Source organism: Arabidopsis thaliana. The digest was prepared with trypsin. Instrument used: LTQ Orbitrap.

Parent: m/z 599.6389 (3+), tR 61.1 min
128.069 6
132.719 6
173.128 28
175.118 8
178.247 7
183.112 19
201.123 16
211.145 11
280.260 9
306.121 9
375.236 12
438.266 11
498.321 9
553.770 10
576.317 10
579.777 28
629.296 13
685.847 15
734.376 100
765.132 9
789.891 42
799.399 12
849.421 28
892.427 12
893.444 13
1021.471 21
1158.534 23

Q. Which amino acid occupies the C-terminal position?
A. Arginine, written R.

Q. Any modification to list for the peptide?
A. No modifications to list.

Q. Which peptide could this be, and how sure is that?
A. VTEPLVHESDESVISR
Conf.: 0.99
Also possible: none

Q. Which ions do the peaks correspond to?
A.
- a2, 173.13
- y1, 175.12
- b2-H2O, 183.11
- b2, 201.12
- int(PL), 211.15
- y3, 375.24
- y10²⁺, 579.78
- y11²⁺, 629.30
- y12²⁺, 685.85
- y13²⁺, 734.38
- y14-H2O²⁺, 789.89
- y15²⁺, 849.42
- y8, 892.43
- y9, 1021.47
- y10, 1158.53

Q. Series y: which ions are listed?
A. y1, y3, y8, y9, y10, y11, y12, y13 and y15.

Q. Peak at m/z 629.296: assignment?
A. m/z 629.296 is due to y11²⁺, that is, the last 11 residues (VHESDESVISR), charge 2+.